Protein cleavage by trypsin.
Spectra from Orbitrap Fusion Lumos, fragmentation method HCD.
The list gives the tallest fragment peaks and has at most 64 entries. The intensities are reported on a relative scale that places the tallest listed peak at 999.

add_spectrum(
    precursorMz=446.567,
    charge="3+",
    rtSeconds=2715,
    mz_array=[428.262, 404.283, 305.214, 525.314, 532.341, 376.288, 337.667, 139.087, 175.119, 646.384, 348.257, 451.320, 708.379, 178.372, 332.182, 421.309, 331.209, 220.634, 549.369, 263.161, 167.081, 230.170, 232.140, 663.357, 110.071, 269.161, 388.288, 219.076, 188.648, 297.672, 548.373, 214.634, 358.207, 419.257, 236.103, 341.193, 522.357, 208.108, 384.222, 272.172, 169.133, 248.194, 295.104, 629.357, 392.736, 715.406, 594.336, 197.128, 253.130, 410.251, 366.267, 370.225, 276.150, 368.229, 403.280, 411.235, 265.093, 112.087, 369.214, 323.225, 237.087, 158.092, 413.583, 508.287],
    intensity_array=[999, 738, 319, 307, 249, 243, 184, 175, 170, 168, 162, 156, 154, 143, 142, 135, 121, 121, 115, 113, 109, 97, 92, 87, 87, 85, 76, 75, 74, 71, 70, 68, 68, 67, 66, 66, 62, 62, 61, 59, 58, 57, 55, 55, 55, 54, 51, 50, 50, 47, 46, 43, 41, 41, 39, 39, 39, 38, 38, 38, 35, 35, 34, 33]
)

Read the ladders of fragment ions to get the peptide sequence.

A precursor at m/z 446.567 with charge 3+ means a neutral mass of 1336.679 Da.

Beginning at water plus a proton (19.018), read the y ions from the C-terminus:
y1 175.119: +156.101 = R
y2 232.140: +57.021 = G
y3 331.209: +99.069 = V
y4 428.262: +97.053 = P
y5 525.314: +97.052 = P
From the final y ion to the full peptide (MH+): 812.37 = a gap (residues unknown)

The b ladder begins at 1.007 (a proton) and is read from the N-terminus:
b1 404.283: +403.276 = V with the terminal +304.21
b2 532.341: +128.058 = Q
b3 646.384: +114.043 = N

b 646.384 plus y 525.314 differs from the neutral mass plus two protons by 167.00 = S(+79.97)

It matches [TMTpro]-VQNS[Phospho]PPVGR, which is 1336.683 Da by calculation.

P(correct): 0.99
Peak labels: y4 (428.262), b1 (404.283), intact tag (305.214), y5 (525.314), b2 (532.341), a1 (376.288), y1 (175.119), b3 (646.384), y7-H3PO4 (708.379), y3 (331.209), y5++ (263.161), y2 (232.140), y6-H3PO4++ (297.672), y4++ (214.634), int(PV-CO) (169.133), b3-NH3 (629.357), b4-H3PO4 (715.406), y6-H3PO4 (594.336), int(PV) (197.128), y4-H2O (410.251), y4-NH3 (411.235), imm. R-NH3 (112.087), y1-NH3 (158.092), y5-NH3 (508.287)